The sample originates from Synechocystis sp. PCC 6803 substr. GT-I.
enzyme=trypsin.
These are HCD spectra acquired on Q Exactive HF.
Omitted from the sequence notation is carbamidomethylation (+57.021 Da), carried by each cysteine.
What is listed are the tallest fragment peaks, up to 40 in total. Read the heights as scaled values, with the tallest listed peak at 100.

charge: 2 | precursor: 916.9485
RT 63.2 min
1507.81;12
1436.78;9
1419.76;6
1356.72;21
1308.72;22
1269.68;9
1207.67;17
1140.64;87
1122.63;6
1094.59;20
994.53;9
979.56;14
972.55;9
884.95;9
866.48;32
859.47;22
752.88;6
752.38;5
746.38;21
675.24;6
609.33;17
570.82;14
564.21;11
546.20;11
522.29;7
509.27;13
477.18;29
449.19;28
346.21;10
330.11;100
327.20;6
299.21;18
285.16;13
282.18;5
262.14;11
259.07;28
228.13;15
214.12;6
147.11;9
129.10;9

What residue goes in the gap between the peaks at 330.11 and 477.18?
It works out to 147.07, which fits phenylalanine (F) (residue mass 147.07).

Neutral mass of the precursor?
It comes to 1831.882 Da, via (m/z − 1.00728) × 2.

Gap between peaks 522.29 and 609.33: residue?
That is a gap of 87.04, so it matches serine (S) (residue mass 87.03).

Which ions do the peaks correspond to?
{"y1-H2O": 129.10, "y1": 147.11, "b2": 259.07, "y2": 262.14, "internal-PAI": 282.18, "b3": 330.11, "a4": 449.19, "b4": 477.18, "y4": 522.29, "b5-H2O": 546.20, "b5": 564.21, "y10++": 570.82, "y5": 609.33, "b6-H2O": 675.24, "y6": 746.38, "y7": 859.47, "p-CH4SO++": 884.95, "y8": 972.55, "y10-H2O": 1122.63, "y10": 1140.64, "y11": 1269.68, "y12": 1356.72}

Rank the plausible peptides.
(pyro)-QM(ox)AFSEPAILHSFLDK (confident, 99%)

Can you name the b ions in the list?
b2, b3, b4 and b5.